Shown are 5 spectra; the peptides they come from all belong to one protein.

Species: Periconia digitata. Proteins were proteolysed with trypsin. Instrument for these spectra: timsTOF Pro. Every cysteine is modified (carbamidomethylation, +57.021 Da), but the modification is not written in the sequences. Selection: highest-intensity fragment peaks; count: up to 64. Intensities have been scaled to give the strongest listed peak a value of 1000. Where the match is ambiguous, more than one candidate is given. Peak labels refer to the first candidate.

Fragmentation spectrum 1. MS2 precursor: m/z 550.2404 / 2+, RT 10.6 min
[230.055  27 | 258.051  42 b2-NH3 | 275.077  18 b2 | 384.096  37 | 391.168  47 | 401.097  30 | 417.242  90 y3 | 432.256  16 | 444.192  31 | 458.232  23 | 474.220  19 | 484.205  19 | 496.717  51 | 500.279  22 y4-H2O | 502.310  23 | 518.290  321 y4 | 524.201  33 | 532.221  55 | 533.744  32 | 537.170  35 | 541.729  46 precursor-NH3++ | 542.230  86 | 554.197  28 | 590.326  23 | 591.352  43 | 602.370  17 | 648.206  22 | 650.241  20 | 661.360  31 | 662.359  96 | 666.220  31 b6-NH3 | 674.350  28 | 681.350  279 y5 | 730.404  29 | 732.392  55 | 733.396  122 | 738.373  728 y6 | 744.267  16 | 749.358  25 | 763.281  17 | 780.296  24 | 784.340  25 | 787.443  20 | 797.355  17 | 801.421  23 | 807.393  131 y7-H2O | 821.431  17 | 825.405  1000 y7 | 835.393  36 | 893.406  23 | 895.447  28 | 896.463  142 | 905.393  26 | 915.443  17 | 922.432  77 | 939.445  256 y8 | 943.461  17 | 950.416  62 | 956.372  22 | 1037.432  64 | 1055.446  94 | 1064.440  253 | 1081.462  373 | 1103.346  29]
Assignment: CNSGYTIER 0.99

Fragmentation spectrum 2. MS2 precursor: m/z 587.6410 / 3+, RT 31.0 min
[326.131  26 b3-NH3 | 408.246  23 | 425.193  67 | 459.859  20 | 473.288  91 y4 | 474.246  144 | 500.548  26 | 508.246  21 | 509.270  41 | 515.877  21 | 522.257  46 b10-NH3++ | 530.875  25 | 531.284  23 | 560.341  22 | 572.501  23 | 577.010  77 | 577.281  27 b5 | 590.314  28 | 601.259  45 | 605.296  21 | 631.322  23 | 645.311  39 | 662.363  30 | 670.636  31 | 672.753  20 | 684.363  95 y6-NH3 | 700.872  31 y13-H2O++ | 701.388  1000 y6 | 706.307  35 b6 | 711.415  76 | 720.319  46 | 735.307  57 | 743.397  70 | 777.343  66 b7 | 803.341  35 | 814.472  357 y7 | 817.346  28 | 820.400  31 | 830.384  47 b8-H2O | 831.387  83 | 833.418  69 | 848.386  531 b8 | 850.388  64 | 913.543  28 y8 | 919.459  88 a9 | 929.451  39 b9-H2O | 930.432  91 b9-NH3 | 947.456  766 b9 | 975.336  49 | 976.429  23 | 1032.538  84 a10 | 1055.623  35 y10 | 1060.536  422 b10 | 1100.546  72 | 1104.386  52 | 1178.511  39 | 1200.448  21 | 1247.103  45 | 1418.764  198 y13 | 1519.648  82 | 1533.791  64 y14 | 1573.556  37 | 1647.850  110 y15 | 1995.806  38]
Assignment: LNDPHEAAVLIDNAIR 0.99

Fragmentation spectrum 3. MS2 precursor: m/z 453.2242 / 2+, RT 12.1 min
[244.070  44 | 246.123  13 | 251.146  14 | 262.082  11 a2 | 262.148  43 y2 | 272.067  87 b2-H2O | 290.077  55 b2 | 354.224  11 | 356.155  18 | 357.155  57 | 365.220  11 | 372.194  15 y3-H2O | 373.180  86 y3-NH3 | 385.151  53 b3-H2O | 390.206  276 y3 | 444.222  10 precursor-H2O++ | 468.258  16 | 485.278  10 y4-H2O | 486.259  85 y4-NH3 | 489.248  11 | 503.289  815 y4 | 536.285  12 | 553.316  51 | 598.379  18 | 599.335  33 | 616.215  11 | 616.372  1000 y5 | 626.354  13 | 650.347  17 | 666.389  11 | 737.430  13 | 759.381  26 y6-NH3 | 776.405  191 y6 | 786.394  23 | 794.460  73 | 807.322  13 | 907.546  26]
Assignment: ECILQSR 0.99

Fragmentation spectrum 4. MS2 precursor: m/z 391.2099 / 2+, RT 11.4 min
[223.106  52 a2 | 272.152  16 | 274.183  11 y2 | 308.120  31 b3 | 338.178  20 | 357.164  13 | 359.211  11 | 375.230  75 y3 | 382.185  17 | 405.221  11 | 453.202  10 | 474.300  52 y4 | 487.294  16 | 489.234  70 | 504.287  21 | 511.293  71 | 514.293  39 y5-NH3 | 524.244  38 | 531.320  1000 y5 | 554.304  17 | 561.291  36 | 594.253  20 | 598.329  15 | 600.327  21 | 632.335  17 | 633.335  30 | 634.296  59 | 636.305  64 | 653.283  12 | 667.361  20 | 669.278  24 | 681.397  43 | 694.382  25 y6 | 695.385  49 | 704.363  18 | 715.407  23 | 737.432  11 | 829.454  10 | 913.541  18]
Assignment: SYGVTVR 0.99

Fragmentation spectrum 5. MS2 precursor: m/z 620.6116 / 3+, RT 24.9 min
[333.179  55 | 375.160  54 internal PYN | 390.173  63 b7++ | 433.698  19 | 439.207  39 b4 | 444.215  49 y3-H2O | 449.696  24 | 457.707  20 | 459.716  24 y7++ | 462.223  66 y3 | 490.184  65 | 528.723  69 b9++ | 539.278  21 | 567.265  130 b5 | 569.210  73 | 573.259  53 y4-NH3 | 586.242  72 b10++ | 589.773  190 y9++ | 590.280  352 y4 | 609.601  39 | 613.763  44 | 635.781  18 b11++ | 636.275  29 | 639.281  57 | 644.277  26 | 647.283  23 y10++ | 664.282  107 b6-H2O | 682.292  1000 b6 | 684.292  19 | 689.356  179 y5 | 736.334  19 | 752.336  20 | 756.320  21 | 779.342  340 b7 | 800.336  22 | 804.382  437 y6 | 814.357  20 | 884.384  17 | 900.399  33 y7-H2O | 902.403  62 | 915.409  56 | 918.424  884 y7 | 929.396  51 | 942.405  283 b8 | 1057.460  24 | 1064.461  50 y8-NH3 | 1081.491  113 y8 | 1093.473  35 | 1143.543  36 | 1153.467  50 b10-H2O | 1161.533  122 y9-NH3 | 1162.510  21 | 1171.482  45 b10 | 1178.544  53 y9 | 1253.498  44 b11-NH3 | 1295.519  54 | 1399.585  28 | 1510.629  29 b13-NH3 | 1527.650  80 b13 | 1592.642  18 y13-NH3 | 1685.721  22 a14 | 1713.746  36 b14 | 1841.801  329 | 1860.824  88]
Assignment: IHGMQDPYNDVQEWK 0.99

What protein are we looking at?
Pyruvate decarboxylase (PDIGIT_LOCUS11556, A0A9W4UQC2).

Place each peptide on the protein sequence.
LNDPHEAAVLIDNAIR (148-163), ECILQSR (164-170), SYGVTVR (320-326), CNSGYTIER (478-486), IHGMQDPYNDVQEWK (488-502).

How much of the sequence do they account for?
Covered residues: 54/574 (9%).